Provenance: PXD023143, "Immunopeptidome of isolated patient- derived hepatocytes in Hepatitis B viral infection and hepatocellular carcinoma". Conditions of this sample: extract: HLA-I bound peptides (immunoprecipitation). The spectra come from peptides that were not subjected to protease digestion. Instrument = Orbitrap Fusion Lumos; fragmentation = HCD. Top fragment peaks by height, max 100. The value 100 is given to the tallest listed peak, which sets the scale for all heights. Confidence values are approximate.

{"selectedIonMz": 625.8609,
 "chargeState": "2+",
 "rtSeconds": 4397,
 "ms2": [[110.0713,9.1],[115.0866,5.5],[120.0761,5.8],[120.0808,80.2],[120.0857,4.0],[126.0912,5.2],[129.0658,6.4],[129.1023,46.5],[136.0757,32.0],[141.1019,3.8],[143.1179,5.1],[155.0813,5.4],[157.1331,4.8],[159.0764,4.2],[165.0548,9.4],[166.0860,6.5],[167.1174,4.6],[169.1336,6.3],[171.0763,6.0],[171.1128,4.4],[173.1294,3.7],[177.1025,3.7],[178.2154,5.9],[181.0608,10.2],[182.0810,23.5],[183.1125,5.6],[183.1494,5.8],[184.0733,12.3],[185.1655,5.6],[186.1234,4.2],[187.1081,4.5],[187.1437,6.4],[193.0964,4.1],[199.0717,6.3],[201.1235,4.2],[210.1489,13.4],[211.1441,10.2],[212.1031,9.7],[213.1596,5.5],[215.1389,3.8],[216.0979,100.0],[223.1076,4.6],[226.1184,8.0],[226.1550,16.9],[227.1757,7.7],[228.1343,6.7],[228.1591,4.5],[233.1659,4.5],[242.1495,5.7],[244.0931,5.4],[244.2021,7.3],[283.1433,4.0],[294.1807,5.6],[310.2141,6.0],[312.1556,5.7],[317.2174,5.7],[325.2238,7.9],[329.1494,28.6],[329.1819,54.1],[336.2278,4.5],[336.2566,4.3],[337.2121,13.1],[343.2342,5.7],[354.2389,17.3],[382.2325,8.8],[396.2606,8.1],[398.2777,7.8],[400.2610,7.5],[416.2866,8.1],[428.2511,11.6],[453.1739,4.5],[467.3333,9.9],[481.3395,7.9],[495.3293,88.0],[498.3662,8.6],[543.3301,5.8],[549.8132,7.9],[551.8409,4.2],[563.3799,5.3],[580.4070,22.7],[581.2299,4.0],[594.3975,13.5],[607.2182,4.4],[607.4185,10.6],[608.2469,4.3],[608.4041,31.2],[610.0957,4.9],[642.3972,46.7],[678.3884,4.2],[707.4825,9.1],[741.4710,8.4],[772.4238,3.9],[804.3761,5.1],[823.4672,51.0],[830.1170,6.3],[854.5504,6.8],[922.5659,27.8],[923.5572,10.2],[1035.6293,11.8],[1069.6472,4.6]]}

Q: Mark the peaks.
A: 182.0810 (y_1 +Y) | 329.1494 (y_2 +F) | 823.4672 (y_7) | 1035.6293 (y_9 +IV) | 216.0979 (b_2 +SQ) | 329.1819 (b_3 +I) | 428.2511 (b_4 +V) | 922.5659 (b_9) | 1069.6472 (b_10 +F) | 199.0717 (b_2-NH3) | 312.1556 (b_3-NH3) | 310.2141 (internal IVP) | 325.2238 (internal VPK) | 396.2606 (internal PKVA) | 398.2777 (internal KVAV) | 495.3293 (internal PKVAV) | 642.3972 (internal PKVAVF) | 120.0808 (imm. F) | 136.0757 (imm. Y)

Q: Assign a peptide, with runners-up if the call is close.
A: SQIVPKVAVFY
Conf.: very high, 98%

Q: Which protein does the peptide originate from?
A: Calcium-transporting ATPase type 2C member 1 (ATP2C1, P98194), residues 608 to 618.

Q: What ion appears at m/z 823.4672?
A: m/z 823.4672 is identified as y_7, representing the last 7 residues (PKVAVFY), charge 1+.

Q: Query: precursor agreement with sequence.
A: Taking 625.8608 as the calculated m/z, the error equals +0.1 ppm.